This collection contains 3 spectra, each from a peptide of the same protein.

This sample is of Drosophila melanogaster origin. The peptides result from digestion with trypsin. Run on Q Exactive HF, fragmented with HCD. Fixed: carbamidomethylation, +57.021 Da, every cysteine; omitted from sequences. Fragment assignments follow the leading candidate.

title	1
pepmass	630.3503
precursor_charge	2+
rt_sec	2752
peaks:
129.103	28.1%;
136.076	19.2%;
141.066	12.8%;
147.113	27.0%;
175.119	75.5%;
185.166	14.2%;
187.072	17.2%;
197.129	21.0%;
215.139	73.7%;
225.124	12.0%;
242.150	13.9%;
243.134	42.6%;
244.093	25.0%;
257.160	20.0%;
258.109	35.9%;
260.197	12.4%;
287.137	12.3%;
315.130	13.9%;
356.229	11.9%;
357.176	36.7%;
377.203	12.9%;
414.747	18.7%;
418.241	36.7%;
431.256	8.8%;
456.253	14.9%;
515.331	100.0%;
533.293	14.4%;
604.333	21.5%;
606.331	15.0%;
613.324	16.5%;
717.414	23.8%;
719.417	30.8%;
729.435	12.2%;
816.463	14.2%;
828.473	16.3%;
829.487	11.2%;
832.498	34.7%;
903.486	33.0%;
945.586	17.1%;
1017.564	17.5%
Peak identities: y1 (147.113) | y5 (606.331) | y6 (719.417) | y7 (832.498) | y8 (945.586) | b2 (187.072) | b3 (244.093) | b4 (315.130) | y1-H2O (129.103) | a4 (287.137)
Sequence: ADGALLLMEAKK
Assignment confidence: fairly high

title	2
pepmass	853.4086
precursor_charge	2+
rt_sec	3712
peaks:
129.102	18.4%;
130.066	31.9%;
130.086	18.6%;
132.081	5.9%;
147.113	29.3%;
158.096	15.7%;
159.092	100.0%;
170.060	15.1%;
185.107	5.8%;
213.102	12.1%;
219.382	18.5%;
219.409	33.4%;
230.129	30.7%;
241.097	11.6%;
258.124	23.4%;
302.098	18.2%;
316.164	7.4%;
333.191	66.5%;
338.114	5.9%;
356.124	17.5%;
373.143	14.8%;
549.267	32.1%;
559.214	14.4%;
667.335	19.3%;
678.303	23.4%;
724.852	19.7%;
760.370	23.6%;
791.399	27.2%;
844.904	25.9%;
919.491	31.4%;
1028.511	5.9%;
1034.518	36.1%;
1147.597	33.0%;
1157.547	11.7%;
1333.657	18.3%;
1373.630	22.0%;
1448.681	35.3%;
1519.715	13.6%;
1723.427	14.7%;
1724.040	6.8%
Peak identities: y1 (147.113) | y2 (333.191) | y4 (549.267) | y5 (678.303) | y6 (791.399) | y7 (919.491) | y8 (1034.518) | y9 (1147.597) | y11 (1333.657) | y11++ (667.335) | y12 (1448.681) | y12++ (724.852) | y13 (1519.715) | y13++ (760.370) | b2 (258.124) | b5 (559.214) | b9 (1028.511) | b10 (1157.547) | b12 (1373.630) | y1-H2O (129.102) | y1-NH3 (130.086) | y2-NH3 (316.164) | a2 (230.129) | precursor-NH3++ (844.904) | int. DGE (302.098) | imm(W) (159.092)
Sequence: WADGEIDKIESEWK
Assignment confidence: high

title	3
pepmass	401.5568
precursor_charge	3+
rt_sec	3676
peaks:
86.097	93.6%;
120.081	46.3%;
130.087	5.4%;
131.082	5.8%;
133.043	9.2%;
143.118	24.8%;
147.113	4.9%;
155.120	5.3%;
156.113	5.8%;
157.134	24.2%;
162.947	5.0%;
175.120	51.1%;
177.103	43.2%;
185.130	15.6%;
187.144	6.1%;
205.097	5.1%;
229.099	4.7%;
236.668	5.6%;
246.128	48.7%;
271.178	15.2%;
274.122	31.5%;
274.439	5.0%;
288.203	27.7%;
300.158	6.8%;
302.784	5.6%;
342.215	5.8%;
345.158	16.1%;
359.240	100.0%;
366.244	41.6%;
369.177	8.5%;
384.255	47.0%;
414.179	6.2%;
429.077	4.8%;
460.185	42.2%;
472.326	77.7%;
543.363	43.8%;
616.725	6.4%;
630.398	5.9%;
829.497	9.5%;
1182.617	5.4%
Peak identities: y1 (175.120) | y2 (288.203) | y3 (359.240) | y4 (472.326) | y4++ (236.668) | y5 (543.363) | y6 (630.398) | b2 (274.122) | b3 (345.158) | b4 (460.185) | y2-NH3 (271.178) | y3-NH3 (342.215) | a1 (133.043) | a2 (246.128) | int. IA-CO (157.134) | int. IA (185.130) | int. IAD (300.158) | imm(L/I) (86.097)
Sequence: CIADLSALALR
Assignment confidence: high

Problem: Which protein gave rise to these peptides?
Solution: ATP synthase subunit b, mitochondrial (ATPsynB, Q94516).

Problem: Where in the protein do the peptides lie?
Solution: WADGEIDKIESEWK (113-126), ADGALLLMEAKK (150-161), CIADLSALALR (229-239).

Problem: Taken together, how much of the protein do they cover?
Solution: 37 out of 243 residues (15%).